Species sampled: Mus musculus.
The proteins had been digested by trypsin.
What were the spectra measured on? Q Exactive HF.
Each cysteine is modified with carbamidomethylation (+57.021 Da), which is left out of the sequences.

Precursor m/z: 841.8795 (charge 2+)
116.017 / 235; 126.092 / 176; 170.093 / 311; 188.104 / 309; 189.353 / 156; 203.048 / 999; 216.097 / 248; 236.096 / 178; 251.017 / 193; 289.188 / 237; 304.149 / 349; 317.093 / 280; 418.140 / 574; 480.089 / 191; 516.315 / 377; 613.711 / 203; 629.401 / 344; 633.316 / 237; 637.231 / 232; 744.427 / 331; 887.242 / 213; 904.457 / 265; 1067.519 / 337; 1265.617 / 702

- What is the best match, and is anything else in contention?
  [+42.0106]-CNTPTYCDLGK[+42.0106]AAK (0.99)

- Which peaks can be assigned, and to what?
  y3 (289.188), y5 (516.315), y6 (629.401), y7 (744.427), y8 (904.457), y9 (1067.519), y11 (1265.617), y11 2+ (633.316), b1 (203.048), b2 (317.093), b3 (418.140), internal-NT-CO (188.104), internal-NT (216.097), internal-PTYCD (637.231), K(ac)-NH3 immonium (126.092)

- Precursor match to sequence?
  The computed m/z is 841.8793; the error is therefore +0.3 ppm.

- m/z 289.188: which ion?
  The annotation at m/z 289.188 is y3, which stands for the last 3 residues (AAK), charge 1+.